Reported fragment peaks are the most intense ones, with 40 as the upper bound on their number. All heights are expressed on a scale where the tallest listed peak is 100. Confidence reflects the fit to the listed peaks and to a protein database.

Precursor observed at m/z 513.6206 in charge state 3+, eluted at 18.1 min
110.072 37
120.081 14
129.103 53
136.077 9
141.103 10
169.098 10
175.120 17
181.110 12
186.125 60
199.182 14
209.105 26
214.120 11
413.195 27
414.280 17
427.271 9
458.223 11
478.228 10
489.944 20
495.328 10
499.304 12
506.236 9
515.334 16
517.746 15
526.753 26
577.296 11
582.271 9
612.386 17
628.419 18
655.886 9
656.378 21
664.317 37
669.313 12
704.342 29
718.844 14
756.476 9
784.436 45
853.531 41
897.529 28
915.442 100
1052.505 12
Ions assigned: 110.072 (immonium H), 136.077 (immonium Y), 175.120 (y1), 181.110 (a2), 209.105 (b2), 427.271 (y7++), 489.944 (y12+++), 506.236 (b5-NH3), 515.334 (y4), 628.419 (y5), 756.476 (y6), 853.531 (y7)
Suggested sequence: AHADKYPQLVQLR (confident, 99%)
Mods: none; Error: +2.2 ppm; Matched intensity: 26%; Bond coverage: 7 of 12; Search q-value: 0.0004; Protein: Chemotaxis protein (C3Y92_12585, A0A4P6HLF4); Location: 98-110; Precursor neutral mass: 1537.840 Da; Residues whose order the peaks leave open: A3-Y6, V10-L12

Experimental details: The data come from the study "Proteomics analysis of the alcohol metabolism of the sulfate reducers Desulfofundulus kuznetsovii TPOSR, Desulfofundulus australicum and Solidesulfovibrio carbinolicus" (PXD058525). Experimental condition: material: cells; genotype: wild type; treatment: electron donor: ethanol; dose: 20 mM; medium: sulfate basal medium with cobalt and vitamin B12; time: mid-exponential phase. Proteins were proteolysed with trypsin. Spectra were acquired by HCD fragmentation; the instrument was Orbitrap Exploris 480.